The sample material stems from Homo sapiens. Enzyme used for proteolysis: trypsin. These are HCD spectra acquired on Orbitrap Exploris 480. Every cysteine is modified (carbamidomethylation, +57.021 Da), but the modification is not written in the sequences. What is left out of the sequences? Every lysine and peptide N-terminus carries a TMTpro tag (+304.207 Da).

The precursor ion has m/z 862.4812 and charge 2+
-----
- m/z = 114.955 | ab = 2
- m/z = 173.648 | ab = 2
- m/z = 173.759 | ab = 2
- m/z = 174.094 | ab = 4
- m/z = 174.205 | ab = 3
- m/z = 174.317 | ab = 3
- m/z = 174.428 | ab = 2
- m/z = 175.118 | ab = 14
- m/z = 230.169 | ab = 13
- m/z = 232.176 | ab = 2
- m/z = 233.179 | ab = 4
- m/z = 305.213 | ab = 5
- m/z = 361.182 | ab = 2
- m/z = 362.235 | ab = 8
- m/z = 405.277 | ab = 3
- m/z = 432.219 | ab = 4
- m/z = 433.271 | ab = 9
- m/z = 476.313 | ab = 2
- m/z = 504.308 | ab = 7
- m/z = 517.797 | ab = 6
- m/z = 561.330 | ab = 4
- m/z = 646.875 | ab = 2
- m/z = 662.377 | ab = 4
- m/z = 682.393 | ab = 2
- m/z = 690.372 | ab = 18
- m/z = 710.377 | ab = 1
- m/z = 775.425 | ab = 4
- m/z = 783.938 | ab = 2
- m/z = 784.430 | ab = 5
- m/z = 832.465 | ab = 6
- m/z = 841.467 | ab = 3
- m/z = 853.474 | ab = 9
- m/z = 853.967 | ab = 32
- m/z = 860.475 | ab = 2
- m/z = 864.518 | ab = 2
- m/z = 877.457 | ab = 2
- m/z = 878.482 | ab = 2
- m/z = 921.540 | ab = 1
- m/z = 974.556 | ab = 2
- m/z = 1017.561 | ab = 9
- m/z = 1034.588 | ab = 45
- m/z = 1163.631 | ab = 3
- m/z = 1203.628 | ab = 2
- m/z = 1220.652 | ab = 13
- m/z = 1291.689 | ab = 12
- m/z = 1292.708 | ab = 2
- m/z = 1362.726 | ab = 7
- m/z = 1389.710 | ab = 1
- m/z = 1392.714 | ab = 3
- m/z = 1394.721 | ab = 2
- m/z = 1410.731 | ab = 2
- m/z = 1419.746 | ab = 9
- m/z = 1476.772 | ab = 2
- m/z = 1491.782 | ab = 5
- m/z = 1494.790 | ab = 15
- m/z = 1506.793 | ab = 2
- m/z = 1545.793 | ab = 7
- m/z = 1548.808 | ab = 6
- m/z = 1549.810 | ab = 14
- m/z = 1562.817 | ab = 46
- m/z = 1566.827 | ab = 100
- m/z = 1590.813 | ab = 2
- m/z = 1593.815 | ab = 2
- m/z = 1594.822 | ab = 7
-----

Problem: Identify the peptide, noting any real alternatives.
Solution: GAAGEP[Oxidation]GKAGER
Conf.: strong, 90%

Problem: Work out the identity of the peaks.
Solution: y7+ 1034.588, precursor-NH3++ 853.967, b5+ 690.372, y1+ 175.118, y9+ 1220.652, y10+ 1291.689, b2+ 433.271, y7-NH3+ 1017.561, precursor-H2O++ 853.474, b1+ 362.235, y11+ 1362.726, b3+ 504.308, y7++ 517.797, cleaved tag 305.213, a5+ 662.377, y4+ 432.219, b4+ 561.330, b11++ 775.425, a2+ 405.277, y8+ 1163.631, y3+ 361.182, y9-NH3+ 1203.628, internal P[Oxidation]GKAGE 860.475, b9++ 682.393, y5+ 864.518, b8++ 646.875, a3+ 476.313, y6+ 921.540

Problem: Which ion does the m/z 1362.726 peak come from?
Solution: At m/z 1362.726 the ion is y11+, which denotes the last 11 residues (AAGEPGKAGER), charge 1+.

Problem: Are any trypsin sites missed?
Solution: 1, located after K8.

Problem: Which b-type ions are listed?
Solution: b1, b2, b3, b4, b5, b8, b9 and b11.

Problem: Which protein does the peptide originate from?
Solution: Collagen alpha-1(I) chain (COL1A1, P02452), residues 587 to 598.